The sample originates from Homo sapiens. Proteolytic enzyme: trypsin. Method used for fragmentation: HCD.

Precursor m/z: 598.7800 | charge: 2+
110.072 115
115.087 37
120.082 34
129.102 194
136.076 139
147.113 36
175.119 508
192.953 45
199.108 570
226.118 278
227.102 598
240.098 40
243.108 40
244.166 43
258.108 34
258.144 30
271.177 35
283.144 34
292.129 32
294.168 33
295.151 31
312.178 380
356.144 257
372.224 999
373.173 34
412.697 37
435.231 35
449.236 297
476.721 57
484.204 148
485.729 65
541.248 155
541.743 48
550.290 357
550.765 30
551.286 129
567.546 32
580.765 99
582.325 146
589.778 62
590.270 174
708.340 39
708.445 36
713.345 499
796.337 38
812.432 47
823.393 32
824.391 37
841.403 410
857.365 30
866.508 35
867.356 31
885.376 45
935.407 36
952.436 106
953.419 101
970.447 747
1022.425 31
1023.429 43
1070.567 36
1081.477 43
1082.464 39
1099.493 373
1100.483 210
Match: PQ[Deamidated]EQYTHHR (prob. 90%)
Chemical formula: C51H73N17O17
Calculated mass: 1195.5370 Da
From protein: Delta-sarcoglycan (SGCD, Q92629)
Protein's organism: Homo sapiens
Precursor neutral mass: 1195.545 Da
Marked peaks: 110.072 imm(H); 136.076 imm(Y); 175.119 y1; 199.108 a2; 227.102 b2; 240.098 int(EQ-H2O); 258.108 int(EQ); 292.129 int(QY); 294.168 y2-H2O; 295.151 y2-NH3; 312.178 y2; 356.144 b3; 412.697 y6-NH3++; 449.236 y3; 476.721 y7-H2O++; 484.204 b4; 485.729 y7++; 541.248 y8-H2O++; 541.743 y8-NH3++; 550.290 y4; 589.778 p-H2O++; 590.270 p-NH3++; 713.345 y5; 823.393 y6-H2O; 824.391 y6-NH3; 841.403 y6; 867.356 b7-H2O; 885.376 b7; 952.436 y7-H2O; 953.419 y7-NH3; 970.447 y7; 1022.425 b8; 1081.477 y8-H2O; 1082.464 y8-NH3; 1099.493 y8